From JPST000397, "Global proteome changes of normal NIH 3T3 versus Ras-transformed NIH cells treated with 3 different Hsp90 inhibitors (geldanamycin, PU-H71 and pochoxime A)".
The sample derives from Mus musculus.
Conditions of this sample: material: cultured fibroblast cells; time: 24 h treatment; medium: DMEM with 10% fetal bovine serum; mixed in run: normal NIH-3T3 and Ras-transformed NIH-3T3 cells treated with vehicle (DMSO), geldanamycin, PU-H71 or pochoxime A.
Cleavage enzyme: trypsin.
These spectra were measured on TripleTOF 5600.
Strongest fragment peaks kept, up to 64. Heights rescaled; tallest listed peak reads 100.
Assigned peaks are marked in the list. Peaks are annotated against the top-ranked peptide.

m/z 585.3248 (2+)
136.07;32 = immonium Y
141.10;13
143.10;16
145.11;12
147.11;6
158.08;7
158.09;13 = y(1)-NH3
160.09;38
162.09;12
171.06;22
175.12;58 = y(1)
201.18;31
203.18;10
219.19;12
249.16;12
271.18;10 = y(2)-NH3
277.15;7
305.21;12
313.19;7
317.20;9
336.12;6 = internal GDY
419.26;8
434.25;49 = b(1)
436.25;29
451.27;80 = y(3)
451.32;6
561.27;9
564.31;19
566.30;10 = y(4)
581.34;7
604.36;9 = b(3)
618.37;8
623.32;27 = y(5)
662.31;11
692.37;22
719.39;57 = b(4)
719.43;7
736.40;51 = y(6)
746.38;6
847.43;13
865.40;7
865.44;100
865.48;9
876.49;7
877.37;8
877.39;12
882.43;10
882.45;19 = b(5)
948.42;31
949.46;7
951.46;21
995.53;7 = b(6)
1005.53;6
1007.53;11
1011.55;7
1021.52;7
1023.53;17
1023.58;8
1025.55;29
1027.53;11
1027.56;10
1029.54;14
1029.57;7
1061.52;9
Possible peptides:
1. (itraq8)-EIGDYIR, probability 99%
Modifications: an iTRAQ 8-plex tag on the N-terminus; Calculated mass: 1168.6395 Da; Precursor mass error: -3.8 ppm; Matched intensity: 37%; Backbone bonds with an ion: 6 of 6; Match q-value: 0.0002; Protein: H/ACA ribonucleoprotein complex subunit DKC1 (Dkc1, Q9ESX5); Position in protein: 82-88; Organism: Mus musculus; Neutral mass: 1168.635 Da; Stretches of unproven order: none